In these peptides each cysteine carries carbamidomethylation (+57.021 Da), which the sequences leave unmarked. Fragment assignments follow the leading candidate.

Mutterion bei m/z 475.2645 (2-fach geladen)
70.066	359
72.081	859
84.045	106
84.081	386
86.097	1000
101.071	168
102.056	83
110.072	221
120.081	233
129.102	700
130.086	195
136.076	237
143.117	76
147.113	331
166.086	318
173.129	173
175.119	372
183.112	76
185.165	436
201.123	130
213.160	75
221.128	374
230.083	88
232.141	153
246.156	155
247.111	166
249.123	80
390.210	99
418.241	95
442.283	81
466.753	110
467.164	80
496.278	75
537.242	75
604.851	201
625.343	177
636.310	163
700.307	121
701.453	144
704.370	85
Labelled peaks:
ion	m/z
y1 +R	175.119
y2 +A	246.156
y5 +HEL	625.343
y7++ +PL	418.241
b6	704.370
precursor-NH3++	466.753
imm P	70.066
imm E-H2O	84.045
imm L/I	86.097
imm E	102.056
imm H	110.072
Candidate: NPLHELAR (confidence 0.99)
Chemical formula: C41H68N14O12; Calculated monoisotopic mass: 948.5141 Da; Matched intensity: 31%; Bond coverage: 4 of 7; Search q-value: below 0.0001; Protein: Ankyrin repeat and FYVE domain-containing protein 1 (100119128, A0A7M7IPU0); Organism: Nasonia vitripennis; Residues the ladder does not order: P2-L3, H4-L6

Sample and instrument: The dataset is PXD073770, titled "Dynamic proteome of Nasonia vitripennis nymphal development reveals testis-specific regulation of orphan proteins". Taxonomy: Nasonia vitripennis. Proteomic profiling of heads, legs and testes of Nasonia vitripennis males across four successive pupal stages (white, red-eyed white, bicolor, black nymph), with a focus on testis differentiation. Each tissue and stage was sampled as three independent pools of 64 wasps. Proteins were subjected to digestion with trypsin. The mass spectrometer was Q Exactive HF.